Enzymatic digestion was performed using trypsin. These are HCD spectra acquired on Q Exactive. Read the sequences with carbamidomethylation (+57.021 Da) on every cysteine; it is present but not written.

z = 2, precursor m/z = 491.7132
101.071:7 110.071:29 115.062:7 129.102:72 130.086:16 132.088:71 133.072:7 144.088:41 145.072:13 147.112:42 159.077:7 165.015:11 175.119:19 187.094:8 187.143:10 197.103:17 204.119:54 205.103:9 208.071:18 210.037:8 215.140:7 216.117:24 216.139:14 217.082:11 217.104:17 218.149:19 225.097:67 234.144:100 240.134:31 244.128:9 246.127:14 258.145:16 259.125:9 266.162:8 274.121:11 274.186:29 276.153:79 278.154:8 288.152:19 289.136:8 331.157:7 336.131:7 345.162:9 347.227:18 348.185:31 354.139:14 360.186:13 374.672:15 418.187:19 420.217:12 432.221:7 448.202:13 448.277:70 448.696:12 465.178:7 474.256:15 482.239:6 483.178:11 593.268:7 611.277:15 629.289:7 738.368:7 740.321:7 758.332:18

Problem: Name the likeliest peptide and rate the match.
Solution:
  SHEESHKE 99%

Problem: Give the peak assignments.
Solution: y(2) at 276.153, b(2) at 225.097, immonium H at 110.071, b(7) 2+ at 418.187, y(6) at 758.332, a(2) at 197.103, y(2)-H2O at 258.145, y(5)-H2O at 611.277, b(3) at 354.139, y(7) 2+ at 448.202, b(4) at 483.178, y(2)-NH3 at 259.125, b(4)-H2O at 465.178, y(6)-H2O at 740.321, b(3)-H2O at 336.131, y(5) at 629.289, y(4)-H2O at 482.239